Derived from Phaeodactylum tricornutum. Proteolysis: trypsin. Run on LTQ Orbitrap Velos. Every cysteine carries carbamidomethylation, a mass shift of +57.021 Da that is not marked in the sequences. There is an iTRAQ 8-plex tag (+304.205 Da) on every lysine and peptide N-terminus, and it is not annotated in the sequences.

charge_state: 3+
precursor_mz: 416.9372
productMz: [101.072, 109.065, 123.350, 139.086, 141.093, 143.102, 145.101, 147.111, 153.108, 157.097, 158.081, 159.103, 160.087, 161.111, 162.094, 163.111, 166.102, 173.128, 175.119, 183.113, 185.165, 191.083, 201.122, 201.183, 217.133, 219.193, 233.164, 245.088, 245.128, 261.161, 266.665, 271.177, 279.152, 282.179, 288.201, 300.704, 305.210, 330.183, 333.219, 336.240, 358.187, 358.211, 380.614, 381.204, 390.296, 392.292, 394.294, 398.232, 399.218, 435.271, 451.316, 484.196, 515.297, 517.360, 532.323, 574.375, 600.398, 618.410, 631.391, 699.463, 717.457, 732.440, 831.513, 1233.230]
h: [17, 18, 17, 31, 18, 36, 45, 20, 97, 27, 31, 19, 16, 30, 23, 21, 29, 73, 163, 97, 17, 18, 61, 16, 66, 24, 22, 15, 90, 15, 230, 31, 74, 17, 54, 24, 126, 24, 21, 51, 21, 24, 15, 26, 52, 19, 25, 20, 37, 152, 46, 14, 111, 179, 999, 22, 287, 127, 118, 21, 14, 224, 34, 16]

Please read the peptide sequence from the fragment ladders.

The precursor m/z of 416.9372 at charge 3+ translates to a neutral mass of 1247.790 Da.

Reading the y ions from the C-terminus, with water plus a proton (19.018) as the start:
y1 175.119: +156.101 = R
y2 288.201: +113.082 = L/I
y3 435.271: +147.070 = F
y4 532.323: +97.052 = P
y5 631.391: +99.068 = V
y6 732.440: +101.049 = T
y7 831.513: +99.073 = V
What remains between the final y ion and the whole peptide (MH+)? 417.28 = L/I with the terminal +304.21

b ladder as read from the N-terminus, with a proton (1.007) as the base:
b2 517.360: +516.353 = a gap consistent with L/I + V, after taking off the terminal +304.21
b3 618.410: +101.050 = T

The sequence assigned to this spectrum is IVTVPFLR, and its computed mass is 1247.791 Da. The steps do not tell L from I, so the letters chosen there are not shown by the ladders.

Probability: 99%
Matched peaks: int VT-28 at 173.13, y1 at 175.12, int VT-18 at 183.11, int VT at 201.12, int PF-28 at 217.13, int FL-28 at 233.16, int PF at 245.13, int FL at 261.16, y4^2 at 266.67, y2-17 at 271.18, y2 at 288.20, cleaved tag at 305.21, y6-17^2 at 358.21, a1 at 390.30, y3 at 435.27, y4-17 at 515.30, b2 at 517.36, y4 at 532.32, b3-18 at 600.40, b3 at 618.41, y5 at 631.39, b4-18 at 699.46, y6 at 732.44, y7 at 831.51